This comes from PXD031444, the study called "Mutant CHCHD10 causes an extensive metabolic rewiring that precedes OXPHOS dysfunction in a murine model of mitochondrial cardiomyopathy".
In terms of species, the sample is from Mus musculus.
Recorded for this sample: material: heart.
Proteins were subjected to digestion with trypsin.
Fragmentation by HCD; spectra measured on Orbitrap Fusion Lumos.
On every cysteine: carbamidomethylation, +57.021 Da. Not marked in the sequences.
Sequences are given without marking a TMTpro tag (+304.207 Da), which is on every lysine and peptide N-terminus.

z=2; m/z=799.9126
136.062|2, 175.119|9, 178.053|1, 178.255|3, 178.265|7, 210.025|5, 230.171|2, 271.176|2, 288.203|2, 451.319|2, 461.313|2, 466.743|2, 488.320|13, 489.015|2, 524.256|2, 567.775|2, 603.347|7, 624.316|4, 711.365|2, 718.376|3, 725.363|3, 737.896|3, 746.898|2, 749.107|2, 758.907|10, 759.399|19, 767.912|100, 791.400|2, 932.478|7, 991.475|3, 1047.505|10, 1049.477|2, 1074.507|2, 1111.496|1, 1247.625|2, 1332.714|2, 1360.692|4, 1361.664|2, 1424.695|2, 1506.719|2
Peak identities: [(767.912, "precursor-CH4SO++"), (488.320, "y4"), (1047.505, "b7-CH4SO"), (175.119, "y1"), (603.347, "y5"), (932.478, "b6-CH4SO"), (991.475, "y9"), (718.376, "y6"), (1074.507, "y10-CH4SO"), (271.176, "y2-NH3"), (461.313, "b1"), (791.400, "precursor-NH3++"), (1247.625, "b9-CH4SO"), (288.203, "y2"), (1424.695, "b10"), (1111.496, "b7")]
Possible peptides:
1. RM[Oxidation]GESDDSILR 0.99
Modified residues: oxidation on M2 | Chemical formula: C58[13C]7H112N18[15N]2O24S | Theoretical neutral mass: 1597.8055 Da | Mass error: +3.2 ppm | Intensity explained: 66% | Bond coverage: 7 of 10 | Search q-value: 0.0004 | Measured neutral mass: 1597.811 Da | Order not fixed by the main ion series: G3-S5, S8-I9